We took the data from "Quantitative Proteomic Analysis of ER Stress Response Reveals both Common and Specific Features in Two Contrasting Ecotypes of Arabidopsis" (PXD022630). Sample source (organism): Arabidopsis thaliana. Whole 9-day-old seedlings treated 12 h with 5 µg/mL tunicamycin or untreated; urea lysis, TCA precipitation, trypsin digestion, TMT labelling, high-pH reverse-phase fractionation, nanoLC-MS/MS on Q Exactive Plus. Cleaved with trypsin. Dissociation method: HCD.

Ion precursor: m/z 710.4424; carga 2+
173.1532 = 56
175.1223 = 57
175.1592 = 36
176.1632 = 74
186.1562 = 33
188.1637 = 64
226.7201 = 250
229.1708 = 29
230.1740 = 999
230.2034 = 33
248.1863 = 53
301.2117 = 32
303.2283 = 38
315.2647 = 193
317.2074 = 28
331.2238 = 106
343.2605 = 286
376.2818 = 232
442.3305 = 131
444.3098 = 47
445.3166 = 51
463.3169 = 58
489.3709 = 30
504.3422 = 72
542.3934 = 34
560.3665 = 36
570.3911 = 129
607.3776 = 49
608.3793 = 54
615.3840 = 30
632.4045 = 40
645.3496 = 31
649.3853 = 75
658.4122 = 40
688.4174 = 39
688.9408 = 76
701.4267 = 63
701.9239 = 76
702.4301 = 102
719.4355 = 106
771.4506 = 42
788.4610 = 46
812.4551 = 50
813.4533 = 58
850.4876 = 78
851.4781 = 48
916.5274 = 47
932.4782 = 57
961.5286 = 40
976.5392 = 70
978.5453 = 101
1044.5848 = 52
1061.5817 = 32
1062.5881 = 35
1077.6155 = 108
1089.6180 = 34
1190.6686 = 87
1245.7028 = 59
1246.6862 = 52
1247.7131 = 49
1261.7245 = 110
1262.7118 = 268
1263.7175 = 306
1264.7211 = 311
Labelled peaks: 376.2818 (y1+), 504.3422 (y2+), 632.4045 (y3+), 719.4355 (y4+), 850.4876 (y5+), 978.5453 (y6+), 1077.6155 (y7+), 343.2605 (b1+), 442.3305 (b2+), 570.3911 (b3+), 701.4267 (b4+), 788.4610 (b5+), 916.5274 (b6+), 1044.5848 (b7+), 615.3840 (y3-NH3+), 315.2647 (a1+), 542.3934 (a3+), 701.9239 (p-NH3++), 230.1740 (tag ion), 702.4301 (p-NH3++ isotope), 851.4781 (y5+ isotope)
Call: (+229.16)-IVQMSQQK(+229.16), probability 90%
Mods: a TMT 6/10/11-plex tag on the N-terminus and a TMT 6/10/11-plex tag on K8 | Mass error: +26.8 ppm | Share of listed intensity explained: 49% | Bond coverage: 7 of 7 | Residues whose order the peaks leave open: none